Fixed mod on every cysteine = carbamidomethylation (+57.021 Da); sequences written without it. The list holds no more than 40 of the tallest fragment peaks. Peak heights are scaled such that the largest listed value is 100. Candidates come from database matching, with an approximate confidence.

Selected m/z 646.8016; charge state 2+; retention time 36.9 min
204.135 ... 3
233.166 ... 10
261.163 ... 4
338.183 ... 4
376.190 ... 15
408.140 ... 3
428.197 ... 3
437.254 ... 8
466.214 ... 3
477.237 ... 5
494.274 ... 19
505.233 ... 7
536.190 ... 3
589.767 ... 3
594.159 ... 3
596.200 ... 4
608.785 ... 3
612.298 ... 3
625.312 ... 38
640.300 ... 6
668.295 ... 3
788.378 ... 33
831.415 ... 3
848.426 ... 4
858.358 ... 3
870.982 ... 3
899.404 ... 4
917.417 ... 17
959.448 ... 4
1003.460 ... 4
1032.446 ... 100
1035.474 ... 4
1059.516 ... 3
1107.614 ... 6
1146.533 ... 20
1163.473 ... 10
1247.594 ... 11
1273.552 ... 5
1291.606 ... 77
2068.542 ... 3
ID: FIDEYMGVYR, 99%
Modified residues: none
Molecular formula: C60H85N13O17S
Mass error: -1.6 ppm
Matched intensity: 59%
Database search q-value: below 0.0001
Source protein: Glycosyltransferase involved in cell wall bisynthesis (SAMN05444388_103305, A0A1M5L2C2)
Location: 204-213
Fragment ions: 233.17: a2; 261.16: b2; 338.18: y2; 376.19: b3; 408.14: int. DEY; 437.25: y3; 477.24: y4-NH3; 494.27: y4; 505.23: b4; 625.31: y5; 640.30: a5; 668.30: b5; 788.38: y6; 899.40: y7-H2O; 917.42: y7; 1032.45: y8

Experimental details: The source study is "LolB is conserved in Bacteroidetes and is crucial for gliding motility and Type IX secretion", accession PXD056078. Sample source (organism): Flavobacterium johnsoniae. Proteolysis: trypsin. Spectra from timsTOF Pro.